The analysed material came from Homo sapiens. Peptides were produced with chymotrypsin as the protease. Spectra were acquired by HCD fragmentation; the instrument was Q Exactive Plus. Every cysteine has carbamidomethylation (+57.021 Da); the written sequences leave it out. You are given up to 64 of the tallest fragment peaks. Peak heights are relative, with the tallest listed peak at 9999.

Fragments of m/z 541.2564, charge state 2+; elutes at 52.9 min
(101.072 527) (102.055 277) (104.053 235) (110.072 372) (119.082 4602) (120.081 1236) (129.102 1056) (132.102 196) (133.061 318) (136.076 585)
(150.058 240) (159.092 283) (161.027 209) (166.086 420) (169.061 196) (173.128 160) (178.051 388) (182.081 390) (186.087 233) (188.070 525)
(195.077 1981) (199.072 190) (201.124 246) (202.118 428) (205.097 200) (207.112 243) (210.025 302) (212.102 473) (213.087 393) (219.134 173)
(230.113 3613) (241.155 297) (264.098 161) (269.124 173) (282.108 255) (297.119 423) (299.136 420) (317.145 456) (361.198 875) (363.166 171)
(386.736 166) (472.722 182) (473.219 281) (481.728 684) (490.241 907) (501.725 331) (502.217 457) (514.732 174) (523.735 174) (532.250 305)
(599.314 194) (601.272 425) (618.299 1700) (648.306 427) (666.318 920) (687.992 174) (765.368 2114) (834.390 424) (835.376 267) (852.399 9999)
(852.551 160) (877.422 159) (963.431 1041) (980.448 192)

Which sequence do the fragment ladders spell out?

The precursor's neutral mass is 1080.498 Da, given m/z 541.2564 and charge 2+.

y ladder from the C-terminus, baseline water + proton = 19.018:
y1 205.097: +186.079 = W
y2 361.198: +156.101 = R
y3 490.241: +129.043 = E
y4 618.299: +128.058 = Q
y5 765.368: +147.069 = F
y6 852.399: +87.031 = S
MH+ - last y ion: 229.11 = a gap that could be Q + T

Start at 1.007 (a proton) and follow the b series from the N-terminus:
b2 230.113: +229.106 = a gap that could be Q + T
b3 317.145: +87.032 = S
b ion 877.422: +560.277 = an open gap
Whole peptide (MH+, less water) minus the last b ion: 186.07 = W

These steps get as far as [gap 229.106]SFQERW, leaving the gaps open.

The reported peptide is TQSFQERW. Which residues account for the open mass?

Gap 229.106 -> TQ (229.106)
The peptide's calculated mass is 1080.499 Da.

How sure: almost certain, 99%
Peaks accounted for: [(205.097, "y1"), (361.198, "y2"), (490.241, "y3"), (618.299, "y4"), (765.368, "y5"), (852.399, "y6"), (230.113, "b2"), (317.145, "b3"), (877.422, "b7"), (473.219, "y3-NH3"), (601.272, "y4-NH3"), (834.390, "y6-H2O"), (835.376, "y6-NH3"), (963.431, "y7-NH3"), (481.728, "y7-H2O^2+"), (212.102, "b2-H2O"), (213.087, "b2-NH3"), (299.136, "b3-H2O"), (202.118, "a2"), (532.250, "p-H2O^2+"), (363.166, "internal QSF"), (101.072, "imm. Q"), (102.055, "imm. E"), (120.081, "imm. F"), (159.092, "imm. W")]